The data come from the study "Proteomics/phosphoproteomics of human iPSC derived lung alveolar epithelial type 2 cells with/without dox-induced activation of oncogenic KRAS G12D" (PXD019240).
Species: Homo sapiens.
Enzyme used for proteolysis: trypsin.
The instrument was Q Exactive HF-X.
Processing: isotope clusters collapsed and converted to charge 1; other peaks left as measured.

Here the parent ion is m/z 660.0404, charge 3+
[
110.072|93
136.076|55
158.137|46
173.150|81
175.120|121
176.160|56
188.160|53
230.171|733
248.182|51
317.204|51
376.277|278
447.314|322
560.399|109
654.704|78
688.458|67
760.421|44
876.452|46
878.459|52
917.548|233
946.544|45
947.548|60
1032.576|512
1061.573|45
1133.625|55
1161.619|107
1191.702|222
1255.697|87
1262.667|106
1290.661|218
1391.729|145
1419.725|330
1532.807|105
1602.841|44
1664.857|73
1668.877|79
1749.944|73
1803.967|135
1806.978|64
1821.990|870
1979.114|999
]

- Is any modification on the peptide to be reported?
  Yes, modified as follows: a TMT 6/10/11-plex tag on the N-terminus, a TMT 6/10/11-plex tag on K3 and a TMT 6/10/11-plex tag on K11.

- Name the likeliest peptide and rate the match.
  [TMT6plex]-SQK[TMT6plex]DDEEQIAK[TMT6plex]
Match probability: 0.99

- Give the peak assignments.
  cleaved tag at 230.171, b5 at 1032.576, y2 at 447.314, y1 at 376.277, b4 at 917.548, b7 at 1290.661, y3 at 560.399, b6 at 1161.619, a7 at 1262.667, y4 at 688.458, a6 at 1133.625, b1 at 317.204, y6 at 946.544, y7 at 1061.573, b10 at 1602.841

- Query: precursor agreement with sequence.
  The calculated value is m/z 660.0402, and the resulting error is +0.3 ppm.

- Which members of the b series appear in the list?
  b1, b4, b5, b6, b7 and b10.

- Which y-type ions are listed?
  y1, y2, y3, y4, y6 and y7.

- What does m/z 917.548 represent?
  m/z 917.548 is labelled b4, which refers to the first 4 residues (SQKD), charge 1+.